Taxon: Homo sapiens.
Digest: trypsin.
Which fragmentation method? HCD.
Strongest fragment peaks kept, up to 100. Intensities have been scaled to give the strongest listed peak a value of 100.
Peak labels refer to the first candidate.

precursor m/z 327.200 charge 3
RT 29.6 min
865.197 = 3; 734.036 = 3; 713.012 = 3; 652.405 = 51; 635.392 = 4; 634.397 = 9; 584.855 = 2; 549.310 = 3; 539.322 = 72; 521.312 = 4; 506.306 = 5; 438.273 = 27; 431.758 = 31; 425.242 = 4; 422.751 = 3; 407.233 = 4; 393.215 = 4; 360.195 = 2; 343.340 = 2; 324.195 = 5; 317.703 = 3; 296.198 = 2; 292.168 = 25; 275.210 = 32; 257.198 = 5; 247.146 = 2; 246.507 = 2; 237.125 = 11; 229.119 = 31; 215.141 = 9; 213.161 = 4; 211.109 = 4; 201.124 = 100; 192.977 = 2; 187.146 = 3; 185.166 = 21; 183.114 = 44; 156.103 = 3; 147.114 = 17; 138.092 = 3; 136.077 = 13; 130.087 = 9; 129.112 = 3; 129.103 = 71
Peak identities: y1 at 147.114, y2 at 275.210, y3 at 438.273, y4 at 539.322, y5 at 652.405, b2 at 229.119, y1-H2O at 129.103, y1-NH3 at 130.087, y2-H2O at 257.198, y4-H2O at 521.312, y5-H2O at 634.397, y5-H2O(2+) at 317.703, y7-H2O(2+) at 431.758, b2-H2O at 211.109, a2 at 201.124, int(VL-CO) at 185.166, int(LT-CO) at 187.146, int(VL) at 213.161, int(LT) at 215.141, int(YK) at 292.168, int(TYK) at 393.215, immonium Y at 136.077
Possible sequences:
1) VEVLTYKK	0.99
Modified residues: none
Chemical formula: C46H78N10O13
Theoretical neutral mass: 978.5750 Da
Intensity explained: 83%
Protein: Sorting nexin-7 (SNX7, Q9UNH6)
Protein's organism: Homo sapiens
Observed mass: 978.578 Da
Order not fixed by the main ion series: V1-E2